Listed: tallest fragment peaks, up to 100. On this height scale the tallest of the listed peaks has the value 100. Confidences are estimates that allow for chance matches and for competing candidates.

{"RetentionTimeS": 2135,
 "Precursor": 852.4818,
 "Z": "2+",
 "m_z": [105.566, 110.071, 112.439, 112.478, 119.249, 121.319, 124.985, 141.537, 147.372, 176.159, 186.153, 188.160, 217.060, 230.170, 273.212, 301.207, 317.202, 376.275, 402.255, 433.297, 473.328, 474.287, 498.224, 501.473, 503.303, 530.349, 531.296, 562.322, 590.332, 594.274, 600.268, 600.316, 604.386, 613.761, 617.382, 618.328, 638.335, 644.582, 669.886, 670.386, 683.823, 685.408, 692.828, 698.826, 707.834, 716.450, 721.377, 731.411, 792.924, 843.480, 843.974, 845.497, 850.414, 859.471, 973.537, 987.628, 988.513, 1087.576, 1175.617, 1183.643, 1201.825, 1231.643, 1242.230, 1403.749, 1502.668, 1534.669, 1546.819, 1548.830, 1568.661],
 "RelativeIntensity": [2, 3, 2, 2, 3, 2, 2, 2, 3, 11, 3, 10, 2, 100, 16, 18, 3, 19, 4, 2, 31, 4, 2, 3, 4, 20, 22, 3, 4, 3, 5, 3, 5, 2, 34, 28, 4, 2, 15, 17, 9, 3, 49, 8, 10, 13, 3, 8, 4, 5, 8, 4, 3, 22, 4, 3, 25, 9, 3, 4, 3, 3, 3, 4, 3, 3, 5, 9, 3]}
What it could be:
- (+229.16)-ATESLQEVSGPK(+229.16) [0.99]
Formula: C68[13C]8H128N16[15N]2O25
Mass error: -1.0 ppm
Share of listed intensity explained: 62%
Bond coverage: 11 of 11
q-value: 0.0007
Source protein: Oxidation resistance protein 1 (Oxr1, Q4KMM3)
Position in protein: 420-431
Species: Mus musculus
Measured neutral mass: 1702.949 Da
Order not fixed by the main ion series: none
Fragment matches: 230.170 = cleaved tag; 273.212 = a1; 301.207 = b1; 376.275 = y1; 402.255 = b2; 473.328 = y2; 503.303 = a3; 530.349 = y3; 531.296 = b3; 590.332 = a4; 600.316 = b4-H2O; 617.382 = y4; 618.328 = b4; 716.450 = y5; 731.411 = b5; 843.480 = precursor-H2O^2+; 843.974 = precursor-NH3^2+; 845.497 = y6; 859.471 = b6; 988.513 = b7; 1087.576 = b8; 1231.643 = b10; 1403.749 = y11

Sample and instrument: Sampled organism(s): Mus musculus. Sample details: strain: C57BL/6 background; material: tibialis anterior muscle; health: mixed: healthy and Duchenne muscular dystrophy models; multiplexed genotypes: wild type, mdx, mdx52 (3 mice each); fraction: IEF fraction 50. For digestion, trypsin was used. The fragmentation method was HCD, and the measurements were made on Q Exactive.